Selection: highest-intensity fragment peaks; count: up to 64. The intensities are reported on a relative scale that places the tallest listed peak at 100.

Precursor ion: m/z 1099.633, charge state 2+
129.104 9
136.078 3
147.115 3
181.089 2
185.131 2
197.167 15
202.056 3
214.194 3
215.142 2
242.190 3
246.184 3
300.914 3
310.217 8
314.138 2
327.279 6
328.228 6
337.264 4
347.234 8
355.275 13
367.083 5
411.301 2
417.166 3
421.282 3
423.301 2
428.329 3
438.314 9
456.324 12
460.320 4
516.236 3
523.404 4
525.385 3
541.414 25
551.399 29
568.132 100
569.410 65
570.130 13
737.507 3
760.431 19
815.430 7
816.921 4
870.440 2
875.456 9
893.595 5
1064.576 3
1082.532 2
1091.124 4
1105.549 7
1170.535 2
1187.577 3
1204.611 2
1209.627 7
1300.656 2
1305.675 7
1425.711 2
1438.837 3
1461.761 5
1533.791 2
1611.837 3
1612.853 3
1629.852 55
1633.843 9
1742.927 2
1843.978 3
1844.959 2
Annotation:
569.41	b5
1629.85	y16
551.40	b5-18
541.41	a5
760.43	y7
355.28	b3
456.32	b4
875.46	y8
129.10	y1-18
438.31	b4-18
310.22	int IIT-18
347.23	y3
815.43	y16(2+)
1105.55	y10
1305.68	y12
327.28	a3
328.23	int IIT
893.60	b9
1461.76	y14
1091.12	precursor-17(2+)
337.26	b3-18
460.32	y4
147.12	y1
242.19	b2
428.33	a4
1612.85	y16-18 13C
737.51	b7
1611.84	y16-18
214.19	a2
1843.98	y18
246.18	y2
1438.84	b14
1204.61	y11
215.14	int IT
1742.93	y17
Potential peptides:
* KIITIPAGVTVTEN[Deamidated]GNEITVK (confidence 0.99)
Mods: deamidation on N14
Intensity explained: 63%
Bonds covered: 14 of 20
From protein: Large ribosomal subunit protein uL6 (rplF, A0AAW9K4H2)
Protein's organism: Carnobacterium maltaromaticum
Order not shown by the fragments: K1-I2, P6-A7, G8-V9, T12-E13, G15-E17

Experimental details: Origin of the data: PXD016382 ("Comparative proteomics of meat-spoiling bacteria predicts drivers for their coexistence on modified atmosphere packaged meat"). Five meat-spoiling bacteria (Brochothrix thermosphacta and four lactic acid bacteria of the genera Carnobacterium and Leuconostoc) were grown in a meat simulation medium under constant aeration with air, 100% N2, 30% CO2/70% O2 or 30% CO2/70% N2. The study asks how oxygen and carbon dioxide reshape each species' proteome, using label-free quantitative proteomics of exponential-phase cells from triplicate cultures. Experimental condition: material: bacterial cells; medium: meat simulation medium; time: exponential growth phase. Proteolysis: trypsin. The instrument was Q Exactive HF-X, and the fragmentation method was HCD.